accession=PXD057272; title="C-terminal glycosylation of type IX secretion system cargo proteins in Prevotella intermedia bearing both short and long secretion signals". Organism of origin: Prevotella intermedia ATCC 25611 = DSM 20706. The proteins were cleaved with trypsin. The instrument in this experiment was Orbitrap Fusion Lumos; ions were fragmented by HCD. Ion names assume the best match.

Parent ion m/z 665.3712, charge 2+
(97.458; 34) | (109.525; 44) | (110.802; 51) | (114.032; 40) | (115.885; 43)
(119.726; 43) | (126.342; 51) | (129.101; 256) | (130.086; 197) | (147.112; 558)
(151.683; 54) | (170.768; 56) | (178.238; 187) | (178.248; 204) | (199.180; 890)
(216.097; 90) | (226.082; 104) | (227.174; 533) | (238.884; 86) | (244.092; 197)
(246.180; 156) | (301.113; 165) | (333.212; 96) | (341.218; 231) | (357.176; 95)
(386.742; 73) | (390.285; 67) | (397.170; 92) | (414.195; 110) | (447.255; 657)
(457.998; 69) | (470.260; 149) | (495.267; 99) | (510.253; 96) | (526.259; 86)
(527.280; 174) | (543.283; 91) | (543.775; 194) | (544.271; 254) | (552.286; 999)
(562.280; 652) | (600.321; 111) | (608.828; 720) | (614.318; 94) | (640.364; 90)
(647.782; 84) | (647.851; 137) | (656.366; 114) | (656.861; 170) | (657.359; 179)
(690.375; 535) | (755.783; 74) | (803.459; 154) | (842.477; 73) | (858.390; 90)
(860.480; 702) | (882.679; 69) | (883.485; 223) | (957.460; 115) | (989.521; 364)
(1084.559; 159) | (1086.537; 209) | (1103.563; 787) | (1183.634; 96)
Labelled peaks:
* 147.112 = y1
* 246.180 = y2
* 333.212 = y3
* 447.255 = y4
* 562.280 = y5
* 690.375 = y6
* 803.459 = y7
* 860.480 = y8
* 989.521 = y9
* 495.267 = y9^2
* 1103.563 = y10
* 552.286 = y10^2
* 608.828 = y11^2
* 227.174 = b2
* 341.218 = b3
* 470.260 = b4
* 527.280 = b5
* 640.364 = b6
* 883.485 = b8
* 1084.559 = b10
* 1183.634 = b11
* 129.101 = y1-18
* 130.086 = y1-17
* 544.271 = y5-18
* 842.477 = y8-18
* 1086.537 = y10-17
* 543.283 = y10-18^2
* 543.775 = y10-17^2
* 600.321 = y11-17^2
* 510.253 = b5-17
* 199.180 = a2
* 656.366 = p-18^2
* 656.861 = p-17^2
* 216.097 = internal NE-28
* 226.082 = internal NE-18
* 244.092 = internal NE
* 301.113 = internal NEG
* 357.176 = internal LNE
* 414.195 = internal LNEG
* 657.359 = p-17^2 iso1
Ranking: {"LLNEGIKN(deam)NSVK": "high"}
Modifications: deamidation on N8 | Theoretical neutral mass: 1328.7300 Da | Mass error: -1.6 ppm | Matched intensity: 86% | Cleavages seen: 11 of 11 | Measured neutral mass: 1328.728 Da